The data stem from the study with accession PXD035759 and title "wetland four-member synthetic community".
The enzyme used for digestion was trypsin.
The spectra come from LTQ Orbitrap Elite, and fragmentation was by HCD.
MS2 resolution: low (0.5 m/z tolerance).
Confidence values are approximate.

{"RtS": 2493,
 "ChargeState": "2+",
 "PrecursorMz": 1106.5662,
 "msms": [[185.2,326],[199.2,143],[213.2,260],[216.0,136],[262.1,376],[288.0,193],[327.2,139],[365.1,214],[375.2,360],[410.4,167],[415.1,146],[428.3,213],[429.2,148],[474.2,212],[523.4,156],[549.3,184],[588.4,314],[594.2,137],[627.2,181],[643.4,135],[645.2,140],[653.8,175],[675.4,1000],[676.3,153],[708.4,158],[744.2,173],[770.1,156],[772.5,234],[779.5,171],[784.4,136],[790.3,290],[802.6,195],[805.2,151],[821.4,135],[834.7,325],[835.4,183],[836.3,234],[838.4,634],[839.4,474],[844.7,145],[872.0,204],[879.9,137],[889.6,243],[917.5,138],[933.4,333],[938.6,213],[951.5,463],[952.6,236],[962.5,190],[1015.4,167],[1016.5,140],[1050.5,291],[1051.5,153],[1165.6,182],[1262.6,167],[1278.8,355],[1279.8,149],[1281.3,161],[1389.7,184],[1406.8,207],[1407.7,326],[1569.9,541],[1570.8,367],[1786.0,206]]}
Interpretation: VISGANTYQNNVLYSNVLDK
Chance of being right: 0.99
Could also be: none close
Theoretical neutral mass: 2211.1172 Da; Share of listed intensity explained: 49%; Source protein: Uncharacterized protein (Ccel_0822, B8I8G7); Protein's organism: Ruminiclostridium cellulolyticum; Precursor neutral mass: 2211.118 Da
Explained peaks: y6 = 675.4, y7 = 838.4, y13 = 1569.9, y8 = 951.5, y2 = 262.1, y13 M+1 = 1570.8, y3 = 375.2, y11 = 1278.8, a2 = 185.2, y5 = 588.4, y9 = 1050.5, b2 = 213.2, y8 M+1 = 952.6, b5 = 428.3, y4 = 474.2, y12 = 1406.8, y12-17 = 1389.7, b5-18 = 410.4, y9 M+1 = 1051.5, y6 M+1 = 676.3, y11 M+1 = 1279.8, b9-17 = 917.5, b7 = 643.4, y7-17 = 821.4